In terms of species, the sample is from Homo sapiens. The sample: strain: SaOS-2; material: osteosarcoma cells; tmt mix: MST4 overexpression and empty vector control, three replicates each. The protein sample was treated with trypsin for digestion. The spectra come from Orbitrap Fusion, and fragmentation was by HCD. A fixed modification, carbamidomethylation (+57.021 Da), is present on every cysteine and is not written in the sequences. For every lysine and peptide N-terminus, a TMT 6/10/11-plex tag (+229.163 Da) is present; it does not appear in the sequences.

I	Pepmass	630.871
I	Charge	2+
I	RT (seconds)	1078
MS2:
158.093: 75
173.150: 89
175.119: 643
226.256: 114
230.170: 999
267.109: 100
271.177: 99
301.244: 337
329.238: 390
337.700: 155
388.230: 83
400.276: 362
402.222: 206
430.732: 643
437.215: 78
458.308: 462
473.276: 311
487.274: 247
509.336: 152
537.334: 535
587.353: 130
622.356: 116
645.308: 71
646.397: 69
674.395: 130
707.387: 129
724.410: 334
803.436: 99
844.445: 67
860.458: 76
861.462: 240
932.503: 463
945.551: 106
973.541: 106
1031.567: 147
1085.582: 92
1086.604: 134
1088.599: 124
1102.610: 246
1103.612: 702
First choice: VAHHEGLIR - 0.99
Modified residues: only the fixed ones; Calculated mass: 1259.7301 Da; Bonds covered: 8 of 8; Taxon: Homo sapiens; Residues the ladder does not order: none
Peaks accounted for: tag ion (230.170), b6^2 (430.732), y1 (175.119), b3 (537.334), y8 (932.503), y4 (458.308), b1 (329.238), b2 (400.276), a1 (301.244), y6 (724.410), b7^2 (487.274), y7 (861.462), b5^2 (402.222), b4^2 (337.700), a3 (509.336), b4 (674.395), y5 (587.353), y6-NH3 (707.387), precursor-NH3^2 (622.356), a7 (945.551), b7 (973.541), int(HE) (267.109), b5 (803.436), y2-NH3 (271.177), int(HEGL) (437.215), b6 (860.458), y1-NH3 (158.093), a4 (646.397), y7-NH3 (844.445)